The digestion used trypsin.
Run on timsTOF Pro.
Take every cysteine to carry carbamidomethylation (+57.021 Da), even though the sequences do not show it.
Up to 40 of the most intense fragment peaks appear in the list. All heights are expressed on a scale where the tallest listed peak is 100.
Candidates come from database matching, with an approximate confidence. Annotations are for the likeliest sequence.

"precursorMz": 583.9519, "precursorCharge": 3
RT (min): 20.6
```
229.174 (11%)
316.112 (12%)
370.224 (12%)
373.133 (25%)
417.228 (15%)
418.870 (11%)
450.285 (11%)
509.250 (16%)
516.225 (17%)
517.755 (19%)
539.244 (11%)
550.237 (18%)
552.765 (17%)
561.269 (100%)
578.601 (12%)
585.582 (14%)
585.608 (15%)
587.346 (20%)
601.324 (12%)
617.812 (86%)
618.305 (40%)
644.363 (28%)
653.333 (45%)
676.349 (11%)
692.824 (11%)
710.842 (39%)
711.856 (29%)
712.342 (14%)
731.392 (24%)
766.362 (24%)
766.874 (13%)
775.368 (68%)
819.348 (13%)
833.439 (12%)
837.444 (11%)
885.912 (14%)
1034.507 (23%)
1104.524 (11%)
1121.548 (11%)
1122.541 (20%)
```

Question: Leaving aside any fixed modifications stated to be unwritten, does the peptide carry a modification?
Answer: No, nothing to report.

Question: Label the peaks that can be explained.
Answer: 450.29: y3 +FKR, 587.35: y4 +H, 644.36: y5 +G, 731.39: y6 +S, 1034.51: y9 +SDT, 517.76: y9^2, 1121.55: y10 +S, 561.27: y10^2, 617.81: y11^2 +L, 653.33: y12^2 +A, 710.84: y13^2 +D, 775.37: y14^2 +E, 516.23: b5, 509.25: y9-NH3^2, 1104.52: y10-NH3, 552.77: y10-NH3^2, 766.36: y14-H2O^2, 316.11: internal EDA

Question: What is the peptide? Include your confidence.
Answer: SLEDALSSDTSGHFKR, probability 0.99